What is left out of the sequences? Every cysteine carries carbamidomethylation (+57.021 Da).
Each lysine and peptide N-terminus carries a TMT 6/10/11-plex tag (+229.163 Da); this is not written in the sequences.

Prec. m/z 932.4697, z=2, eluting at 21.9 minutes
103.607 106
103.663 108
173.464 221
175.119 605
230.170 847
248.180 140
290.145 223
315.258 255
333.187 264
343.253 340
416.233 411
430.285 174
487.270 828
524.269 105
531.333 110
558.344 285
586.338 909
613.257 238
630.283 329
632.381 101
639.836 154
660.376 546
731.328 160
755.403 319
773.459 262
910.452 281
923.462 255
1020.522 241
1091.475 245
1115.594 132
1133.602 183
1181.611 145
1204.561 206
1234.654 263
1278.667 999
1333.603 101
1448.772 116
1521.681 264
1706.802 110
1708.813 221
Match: LSTEICSITPNEDR
Probability: 0.99
Modified residues: only the fixed ones
Formula: C74[13C]4H131N20[15N]O29S
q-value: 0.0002
Species: Chaetomium thermophilum
Neutral mass: 1862.925 Da
Order not fixed by the main ion series: C6-S7, P10-E12
Assigned peaks:
m/z 175.119: y1
m/z 230.170: tag ion
m/z 290.145: y2
m/z 315.258: a1
m/z 343.253: b1
m/z 430.285: b2
m/z 531.333: b3
m/z 613.257: y5-NH3
m/z 630.283: y5
m/z 632.381: a4
m/z 660.376: b4
m/z 731.328: y6
m/z 773.459: b5
m/z 923.462: p-H2O++
m/z 1020.522: b7
m/z 1091.475: y9
m/z 1115.594: b8-H2O
m/z 1133.602: b8
m/z 1204.561: y10
m/z 1234.654: b9
m/z 1333.603: y11
m/z 1521.681: y13
Probable second peptide in the scan: ADAVPPSLEPLPDSAR/2 at m/z 932.50, with y3 333.187, b2 416.233, b3 487.270, b4 586.338, y7 755.403, y11 1181.611, y12 1278.667, y14 1448.772

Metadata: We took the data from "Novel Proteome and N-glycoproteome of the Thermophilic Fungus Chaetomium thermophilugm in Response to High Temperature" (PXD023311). The specimen is from Thermochaetoides thermophila. Experimental condition: strain: CGMCC 3.17990; material: mycelium; medium: CCM medium; time: 3 days growth; temperature: 30, 50 and 55 °C mixed in one TMT set; fraction: 9. Digested with trypsin. For these measurements the instrument was Q Exactive Plus and fragmentation was done by HCD.